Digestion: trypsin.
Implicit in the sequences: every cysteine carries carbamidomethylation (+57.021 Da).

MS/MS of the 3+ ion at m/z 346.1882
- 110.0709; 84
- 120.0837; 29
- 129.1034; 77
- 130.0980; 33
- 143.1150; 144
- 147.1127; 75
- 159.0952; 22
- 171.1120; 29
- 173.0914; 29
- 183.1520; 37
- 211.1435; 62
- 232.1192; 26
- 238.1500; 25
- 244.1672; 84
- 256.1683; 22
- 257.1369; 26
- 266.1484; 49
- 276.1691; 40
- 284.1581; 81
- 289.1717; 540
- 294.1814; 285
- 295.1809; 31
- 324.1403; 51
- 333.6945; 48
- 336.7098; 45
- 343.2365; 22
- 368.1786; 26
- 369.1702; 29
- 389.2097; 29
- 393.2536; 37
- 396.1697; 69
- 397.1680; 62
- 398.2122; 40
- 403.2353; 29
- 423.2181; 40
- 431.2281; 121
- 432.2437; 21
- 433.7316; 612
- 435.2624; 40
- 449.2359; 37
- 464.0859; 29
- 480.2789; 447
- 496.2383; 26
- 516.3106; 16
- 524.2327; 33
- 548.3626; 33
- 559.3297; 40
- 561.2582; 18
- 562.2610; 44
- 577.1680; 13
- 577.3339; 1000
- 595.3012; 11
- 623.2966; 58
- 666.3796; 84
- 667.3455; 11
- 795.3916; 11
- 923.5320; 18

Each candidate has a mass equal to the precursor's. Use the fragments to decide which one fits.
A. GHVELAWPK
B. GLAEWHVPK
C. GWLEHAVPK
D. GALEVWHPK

Answer: B
The b and y ions that match come to 2 for A, 10 for B, 5 for C and 7 for D.

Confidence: 99%
Fragment ions:
433.73 → y7^2+
480.28 → y4
143.12 → a2
244.17 → y2
110.07 → Imm-H
666.38 → y5
129.10 → y1-18
147.11 → y1
333.69 → y5^2+
423.22 → internal WHV
398.21 → y6^2+
524.23 → internal AEWH
171.11 → b2
389.21 → y6-18^2+
343.24 → y3
795.39 → y6